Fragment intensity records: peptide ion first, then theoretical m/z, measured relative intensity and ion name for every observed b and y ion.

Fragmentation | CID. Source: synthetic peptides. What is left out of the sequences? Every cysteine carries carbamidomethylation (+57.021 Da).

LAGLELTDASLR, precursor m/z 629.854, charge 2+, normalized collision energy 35
185.128:0.026 = b2+
242.150:0.159 = b3+
288.203:0.103 = y2+
331.677:0.004 = y6++
355.234:0.144 = b4+
375.235:0.156 = y3+
388.219:0.006 = y7++
446.272:0.310 = y4+
452.740:0.040 = y8++
484.277:0.296 = b5+
509.282:0.023 = y9++
537.793:0.126 = y10++
561.299:0.379 = y5+
573.312:0.113 = y11++
597.361:0.358 = b6+
662.347:0.783 = y6+
698.408:0.090 = b7+
775.431:0.826 = y7+
813.435:0.173 = b8+
884.472:0.087 = b9+
904.473:1.000 = y8+
971.504:0.093 = b10+
1017.557:0.069 = y9+
1074.579:0.331 = y10+
1084.589:0.099 = b11+
1145.616:0.032 = y11+

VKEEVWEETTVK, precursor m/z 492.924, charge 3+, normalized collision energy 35
147.113:0.045 = y1+
174.118:0.005 = y3++
179.110:0.007 = b3++
224.642:0.014 = y4++
228.171:0.097 = b2+
246.181:0.099 = y2+
289.163:0.037 = y5++
293.166:0.097 = b5++
347.229:0.138 = y3+
353.685:0.153 = y6++
357.213:0.051 = b3+
386.205:0.811 = b6++
446.724:1.000 = y7++
448.277:0.451 = y4+
450.727:0.707 = b7++
486.256:0.108 = b4+
496.258:0.002 = y8++
515.248:0.168 = b8++
560.780:0.099 = y9++
565.772:0.074 = b9++
577.319:0.743 = y5+
585.324:0.580 = b5+
616.296:0.172 = b10++
625.301:0.727 = y10++
665.830:0.066 = b11++
689.348:0.485 = y11++
706.362:0.780 = y6+
771.404:0.252 = b6+
892.441:0.117 = y7+
900.446:0.070 = b7+
991.509:0.002 = y8+
1029.489:0.006 = b8+

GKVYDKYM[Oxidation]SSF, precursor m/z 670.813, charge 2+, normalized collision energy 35
253.118:0.052 = y2+
285.192:0.272 = b3+
340.150:0.068 = y3+
346.192:0.009 = b6++
448.255:0.359 = b4+
487.186:0.104 = y4+
501.242:0.107 = b8++
528.721:0.033 = y8++
544.758:0.183 = b9++
563.282:0.548 = b5+
578.255:0.044 = y9++
588.274:0.564 = b10++
642.302:0.043 = y10++
650.249:0.104 = y5+
691.377:0.188 = b6+
778.344:0.488 = y6+
854.441:0.148 = b7+
893.371:0.451 = y7+
1001.476:0.270 = b8+
1056.434:1.000 = y8+
1088.508:0.064 = b9+
1155.503:0.787 = y9+
1175.540:0.025 = b10+

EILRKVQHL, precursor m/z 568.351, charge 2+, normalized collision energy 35
243.134:0.009 = b2+
269.161:0.100 = y2+
312.695:0.001 = y5++
320.711:0.001 = b5++
356.218:0.003 = b3+
370.245:0.002 = b6++
390.746:0.012 = y6++
397.219:0.018 = y3+
434.274:0.013 = b7++
447.288:0.063 = y7++
496.288:0.021 = y4+
502.804:1.000 = b8++
503.830:0.104 = y8++
624.383:0.027 = y5+
640.414:0.029 = b5+
739.482:0.097 = b6+
780.484:0.014 = y6+
867.541:0.189 = b7+
893.568:0.014 = y7+
1004.600:0.003 = b8+
1006.652:0.001 = y8+

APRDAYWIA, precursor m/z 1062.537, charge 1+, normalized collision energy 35
325.198:0.041 = b3+
440.225:0.434 = b4+
511.262:0.053 = b5+
552.282:0.006 = y4+
674.326:0.125 = b6+
860.405:0.544 = b7+
894.447:0.917 = y7+
973.489:1.000 = b8+
991.500:0.955 = y8+